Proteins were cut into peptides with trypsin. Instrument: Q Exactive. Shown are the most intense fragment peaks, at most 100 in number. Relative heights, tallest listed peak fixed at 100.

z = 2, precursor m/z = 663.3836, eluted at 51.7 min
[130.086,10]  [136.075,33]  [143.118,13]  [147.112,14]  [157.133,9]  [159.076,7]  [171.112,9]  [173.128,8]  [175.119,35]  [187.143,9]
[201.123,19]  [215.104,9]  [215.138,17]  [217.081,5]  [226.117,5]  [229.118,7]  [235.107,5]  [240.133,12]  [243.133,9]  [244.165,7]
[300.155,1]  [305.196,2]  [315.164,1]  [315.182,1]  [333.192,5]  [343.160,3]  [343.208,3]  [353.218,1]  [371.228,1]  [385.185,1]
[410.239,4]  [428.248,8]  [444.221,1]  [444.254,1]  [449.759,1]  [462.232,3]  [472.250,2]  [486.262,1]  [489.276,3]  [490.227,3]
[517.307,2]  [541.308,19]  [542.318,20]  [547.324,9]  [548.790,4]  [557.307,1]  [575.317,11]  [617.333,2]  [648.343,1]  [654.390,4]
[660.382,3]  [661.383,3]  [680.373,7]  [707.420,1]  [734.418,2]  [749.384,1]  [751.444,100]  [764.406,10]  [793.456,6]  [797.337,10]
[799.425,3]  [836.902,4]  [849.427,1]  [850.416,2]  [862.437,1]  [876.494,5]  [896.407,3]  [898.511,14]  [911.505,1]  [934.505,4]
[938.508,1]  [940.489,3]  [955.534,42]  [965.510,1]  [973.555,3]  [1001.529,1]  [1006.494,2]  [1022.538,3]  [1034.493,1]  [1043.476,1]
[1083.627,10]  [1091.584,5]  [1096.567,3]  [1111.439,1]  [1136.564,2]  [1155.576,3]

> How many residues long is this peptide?
The peptide has 12 residues.

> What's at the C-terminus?
Arginine, R.

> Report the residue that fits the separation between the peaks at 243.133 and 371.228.
The gap comes to 128.095. The residue that fits is lysine (K), residue mass 128.095.

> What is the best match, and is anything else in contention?
1. LQ[Deamidated]KGFPLPTPAR	almost certain

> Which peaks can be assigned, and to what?
  175.119 y(1)
  215.138 a(2)
  243.133 b(2)
  315.164 int(Q[Deamidated]KG)
  333.192 int(KGF)
  343.208 y(3)
  353.218 b(3)-H2O
  371.228 b(3)
  410.239 b(4)-H2O
  428.248 b(4)
  444.254 y(4)
  449.759 y(8)^2+
  462.232 int(Q[Deamidated]KGF)
  541.308 y(5)
  542.318 y(10)^2+
  547.324 a(5)
  557.307 b(5)-H2O
  575.317 b(5)
  654.390 y(6)
  734.418 y(7)-NH3
  751.444 y(7)
  898.511 y(8)
  938.508 y(9)-NH3
  955.534 y(9)
  1083.627 y(10)

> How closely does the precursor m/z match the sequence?
Theory gives m/z 663.3824; the error is then +1.8 ppm.